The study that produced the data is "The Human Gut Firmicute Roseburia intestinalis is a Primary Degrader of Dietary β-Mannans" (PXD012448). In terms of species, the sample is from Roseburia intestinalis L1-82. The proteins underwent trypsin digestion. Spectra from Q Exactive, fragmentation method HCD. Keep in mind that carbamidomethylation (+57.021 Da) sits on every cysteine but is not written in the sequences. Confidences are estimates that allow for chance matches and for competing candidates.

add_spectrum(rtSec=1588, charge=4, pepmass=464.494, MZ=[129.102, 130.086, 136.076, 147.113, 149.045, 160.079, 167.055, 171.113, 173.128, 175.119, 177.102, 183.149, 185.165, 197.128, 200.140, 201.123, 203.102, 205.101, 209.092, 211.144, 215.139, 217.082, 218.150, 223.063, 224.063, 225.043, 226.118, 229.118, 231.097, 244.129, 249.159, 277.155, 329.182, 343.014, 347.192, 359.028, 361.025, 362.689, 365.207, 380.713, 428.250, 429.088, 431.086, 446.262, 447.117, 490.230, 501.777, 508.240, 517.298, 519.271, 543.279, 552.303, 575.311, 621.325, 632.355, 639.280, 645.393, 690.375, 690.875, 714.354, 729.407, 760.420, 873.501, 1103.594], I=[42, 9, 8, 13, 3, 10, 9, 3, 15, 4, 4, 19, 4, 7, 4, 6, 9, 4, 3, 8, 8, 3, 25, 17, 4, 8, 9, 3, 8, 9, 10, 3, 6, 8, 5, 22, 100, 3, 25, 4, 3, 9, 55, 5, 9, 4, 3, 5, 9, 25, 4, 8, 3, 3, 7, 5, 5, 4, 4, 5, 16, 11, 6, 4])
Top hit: MTDKYITEIDKAVEAK (prob. 99%)
Formula: C81H135N19O28S
Calculated monoisotopic mass: 1853.9445 Da
Bonds covered: 13 of 15
Species: Roseburia intestinalis
Fragment assignments: y1-H2O at 129.102 | y2 at 218.150 | y1 at 147.113 | y7 at 760.420 | y5 at 517.298 | y1-NH3 at 130.086 | y10²⁺ at 552.303 | Y immonium at 136.076 | y2-NH3 at 201.123 | y8 at 873.501 | y3-H2O at 329.182 | y3 at 347.192 | b5 at 639.280 | int TDKY at 508.240 | y4 at 446.262 | y6 at 645.393 | a2 at 205.101 | y10 at 1103.594 | y12²⁺ 13C at 690.875 | y7²⁺ at 380.713 | y2-H2O at 200.140 | y12²⁺ at 690.375 | y9²⁺ at 501.777 | y4-H2O at 428.250 | y15³⁺ at 575.311